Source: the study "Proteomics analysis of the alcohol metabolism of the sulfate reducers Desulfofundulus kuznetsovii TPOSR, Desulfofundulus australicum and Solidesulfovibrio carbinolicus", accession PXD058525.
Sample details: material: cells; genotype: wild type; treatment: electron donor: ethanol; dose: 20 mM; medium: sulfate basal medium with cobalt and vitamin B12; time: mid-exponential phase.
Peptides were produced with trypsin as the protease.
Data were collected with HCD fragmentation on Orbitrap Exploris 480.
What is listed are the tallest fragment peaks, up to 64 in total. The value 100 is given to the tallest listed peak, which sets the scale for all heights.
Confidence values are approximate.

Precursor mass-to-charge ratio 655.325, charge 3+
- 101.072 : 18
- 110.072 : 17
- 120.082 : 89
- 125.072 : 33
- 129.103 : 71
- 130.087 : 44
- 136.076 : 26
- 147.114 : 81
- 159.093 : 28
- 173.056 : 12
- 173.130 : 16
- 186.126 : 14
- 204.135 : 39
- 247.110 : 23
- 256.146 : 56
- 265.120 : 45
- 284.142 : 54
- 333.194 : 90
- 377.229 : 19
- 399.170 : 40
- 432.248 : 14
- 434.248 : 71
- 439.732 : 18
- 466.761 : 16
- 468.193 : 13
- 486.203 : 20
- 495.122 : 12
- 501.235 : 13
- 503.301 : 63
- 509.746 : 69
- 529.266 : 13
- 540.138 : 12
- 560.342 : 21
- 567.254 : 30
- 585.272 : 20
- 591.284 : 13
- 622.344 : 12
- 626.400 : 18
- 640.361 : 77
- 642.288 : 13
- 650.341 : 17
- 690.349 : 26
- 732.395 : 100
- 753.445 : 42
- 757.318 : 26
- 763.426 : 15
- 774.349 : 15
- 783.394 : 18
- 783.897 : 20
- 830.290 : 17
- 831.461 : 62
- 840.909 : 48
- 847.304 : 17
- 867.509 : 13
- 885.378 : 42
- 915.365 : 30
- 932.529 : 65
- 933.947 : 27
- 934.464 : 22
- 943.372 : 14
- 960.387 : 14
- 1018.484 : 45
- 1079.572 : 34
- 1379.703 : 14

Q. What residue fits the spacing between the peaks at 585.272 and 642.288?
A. A difference of 57.016 is observed; it matches glycine (G), residue mass 57.021.

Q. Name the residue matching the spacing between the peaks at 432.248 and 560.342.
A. The match is lysine (K): gap 128.094, residue mass 128.095.

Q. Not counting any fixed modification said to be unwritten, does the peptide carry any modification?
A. Modifications to report: none.

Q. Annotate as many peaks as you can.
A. 101.072 = Q immonium, 120.082 = F immonium, 129.103 = y1-H2O, 130.087 = y1-NH3, 147.114 = y1, 159.093 = W immonium, 173.056 = internal GD, 186.126 = y2-H2O, 204.135 = y2, 256.146 = a2, 284.142 = b2, 399.170 = b3, 432.248 = y4, 466.761 = y9++, 468.193 = b4-H2O, 486.203 = b4, 560.342 = y5, 567.254 = b5-H2O, 585.272 = b5, 642.288 = b6, 690.349 = y13++, 732.395 = y7, 757.318 = b7, 783.394 = y15++, 783.897 = y15++ isotope, 831.461 = y8, 840.909 = y16++, 885.378 = b8, 933.947 = y17++, 1079.572 = y10, 1379.703 = y13

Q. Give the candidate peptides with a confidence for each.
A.
1. PWDSVGDQFTVGDKVEGK (0.99)

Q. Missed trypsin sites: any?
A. 1, on the C-terminal side of K14.